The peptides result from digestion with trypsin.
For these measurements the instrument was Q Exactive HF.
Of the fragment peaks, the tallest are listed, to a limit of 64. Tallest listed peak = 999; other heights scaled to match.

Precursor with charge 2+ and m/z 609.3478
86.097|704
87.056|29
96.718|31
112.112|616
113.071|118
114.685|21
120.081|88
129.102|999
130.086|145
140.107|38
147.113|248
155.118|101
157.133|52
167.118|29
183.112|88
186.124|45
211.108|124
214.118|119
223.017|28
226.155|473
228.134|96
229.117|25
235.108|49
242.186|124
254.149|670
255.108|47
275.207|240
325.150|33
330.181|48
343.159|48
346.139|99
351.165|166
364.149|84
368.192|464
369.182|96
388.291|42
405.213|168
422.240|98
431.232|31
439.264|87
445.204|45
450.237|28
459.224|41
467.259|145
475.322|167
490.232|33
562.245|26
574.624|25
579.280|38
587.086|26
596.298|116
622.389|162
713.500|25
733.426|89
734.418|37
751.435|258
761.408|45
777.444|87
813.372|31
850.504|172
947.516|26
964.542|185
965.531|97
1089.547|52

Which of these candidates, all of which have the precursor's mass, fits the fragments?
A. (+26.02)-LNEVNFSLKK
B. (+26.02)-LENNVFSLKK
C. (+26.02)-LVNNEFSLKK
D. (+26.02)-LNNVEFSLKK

D, sequence (+26.02)-LNNVEFSLKK. Matched ions (b and y): 9 for A, 7 for B, 9 for C and 13 for D.

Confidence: 85%
Ion assignments:
immonium L/I	86.097
immonium N	87.056
a(1)	112.112
immonium F	120.081
y(1)-H2O	129.102
y(1)-NH3	130.086
b(1)	140.107
y(1)	147.113
int(NV-CO)	186.124
int(VE-H2O)	211.108
int(NV)	214.118
a(2)	226.155
int(VE)	229.117
int(FS)	235.108
int(LK)	242.186
b(2)	254.149
y(2)	275.207
int(NVE-H2O)	325.150
int(NVE)	343.159
int(EFS-H2O)	346.139
b(3)-NH3	351.165
int(EFS)	364.149
b(3)	368.192
y(3)	388.291
a(4)	439.264
b(4)-NH3	450.237
b(4)	467.259
y(4)	475.322
int(NVEF)	490.232
b(5)-NH3	579.280
b(5)	596.298
y(5)	622.389
y(6)-H2O	733.426
y(6)	751.435
b(7)-NH3	813.372
y(7)	850.504
y(8)-NH3	947.516
y(8)	964.542